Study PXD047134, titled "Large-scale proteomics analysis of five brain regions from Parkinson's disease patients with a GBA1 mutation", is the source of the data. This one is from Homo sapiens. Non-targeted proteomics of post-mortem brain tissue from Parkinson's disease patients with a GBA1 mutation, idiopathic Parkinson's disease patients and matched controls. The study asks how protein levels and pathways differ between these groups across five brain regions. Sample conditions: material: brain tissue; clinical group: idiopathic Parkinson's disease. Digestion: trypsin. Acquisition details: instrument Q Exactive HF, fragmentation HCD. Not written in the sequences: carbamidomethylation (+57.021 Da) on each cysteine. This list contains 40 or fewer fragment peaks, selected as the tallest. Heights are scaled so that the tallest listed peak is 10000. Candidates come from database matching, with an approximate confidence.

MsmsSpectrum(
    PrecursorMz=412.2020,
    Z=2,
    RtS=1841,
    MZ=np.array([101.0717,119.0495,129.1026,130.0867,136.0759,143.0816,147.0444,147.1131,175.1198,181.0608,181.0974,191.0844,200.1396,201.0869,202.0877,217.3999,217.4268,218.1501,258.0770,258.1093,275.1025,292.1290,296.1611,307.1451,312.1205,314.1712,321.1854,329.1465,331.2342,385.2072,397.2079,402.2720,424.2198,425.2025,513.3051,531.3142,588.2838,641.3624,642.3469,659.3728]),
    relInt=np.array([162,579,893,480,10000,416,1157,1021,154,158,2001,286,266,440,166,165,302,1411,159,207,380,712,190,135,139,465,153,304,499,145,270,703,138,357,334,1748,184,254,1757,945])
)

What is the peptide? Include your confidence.
YQEQGAK
Match probability: 0.90
Next best: nothing close

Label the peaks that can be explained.
| m/z | ion |
|---|---|
| 101.0717 | imm Q |
| 129.1026 | y1-H2O |
| 130.0867 | y1-NH3 |
| 136.0759 | imm Y |
| 147.1131 | y1 |
| 200.1396 | y2-H2O |
| 218.1501 | y2 |
| 258.1093 | int QE |
| 275.1025 | b2-NH3 |
| 292.1290 | b2 |
Probable co-eluting peptide: YQEALAK/2 at m/z 411.72, with y3 331.2342, y4 402.2720, y5 531.3142, y6 659.3728